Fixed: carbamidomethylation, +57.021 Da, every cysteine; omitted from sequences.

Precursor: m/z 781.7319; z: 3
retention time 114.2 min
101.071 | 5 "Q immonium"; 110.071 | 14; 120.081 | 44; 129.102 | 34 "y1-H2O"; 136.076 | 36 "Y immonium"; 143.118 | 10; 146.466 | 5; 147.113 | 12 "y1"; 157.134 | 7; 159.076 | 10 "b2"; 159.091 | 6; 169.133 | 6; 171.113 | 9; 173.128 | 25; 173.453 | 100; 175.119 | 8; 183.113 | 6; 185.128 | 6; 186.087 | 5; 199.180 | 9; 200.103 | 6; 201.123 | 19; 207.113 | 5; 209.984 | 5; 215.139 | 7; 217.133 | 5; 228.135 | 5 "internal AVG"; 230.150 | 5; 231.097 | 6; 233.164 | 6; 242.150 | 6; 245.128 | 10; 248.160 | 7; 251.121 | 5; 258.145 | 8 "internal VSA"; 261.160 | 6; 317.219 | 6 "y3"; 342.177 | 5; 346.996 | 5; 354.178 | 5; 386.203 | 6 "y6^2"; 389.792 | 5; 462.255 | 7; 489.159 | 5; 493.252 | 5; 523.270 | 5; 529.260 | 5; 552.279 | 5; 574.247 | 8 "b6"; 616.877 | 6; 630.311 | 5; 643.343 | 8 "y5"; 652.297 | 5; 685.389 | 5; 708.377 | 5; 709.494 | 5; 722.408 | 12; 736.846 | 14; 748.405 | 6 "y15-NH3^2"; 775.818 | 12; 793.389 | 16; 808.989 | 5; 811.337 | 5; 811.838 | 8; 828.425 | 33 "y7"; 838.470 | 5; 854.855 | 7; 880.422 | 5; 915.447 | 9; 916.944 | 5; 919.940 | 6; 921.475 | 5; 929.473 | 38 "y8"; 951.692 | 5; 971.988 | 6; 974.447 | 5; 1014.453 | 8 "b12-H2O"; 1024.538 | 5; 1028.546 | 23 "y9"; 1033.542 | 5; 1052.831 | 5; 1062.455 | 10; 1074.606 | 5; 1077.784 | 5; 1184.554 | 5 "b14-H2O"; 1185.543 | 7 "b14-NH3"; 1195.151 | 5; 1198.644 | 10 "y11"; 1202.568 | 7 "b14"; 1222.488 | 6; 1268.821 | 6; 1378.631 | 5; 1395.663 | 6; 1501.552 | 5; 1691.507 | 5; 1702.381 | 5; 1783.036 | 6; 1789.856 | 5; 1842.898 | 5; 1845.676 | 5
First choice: ASSDNVSAVGGSLGIVTGQYYGLK, very likely, 90%
Molecular formula: C102H163N27O36 | Monoisotopic mass: 2342.1754 Da | Share of listed intensity explained: 29% | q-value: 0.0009 | Protein's organism: Sulfurospirillum multivorans | Measured neutral mass: 2342.174 Da

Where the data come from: The study's record names Sulfurospirillum multivorans and Sulfurospirillum cavolei NBRC 109482. The sample: material: cells; extract: crude extract, short SDS gel cleanup. The protease used was trypsin. Acquisition details: instrument Orbitrap Fusion, fragmentation HCD.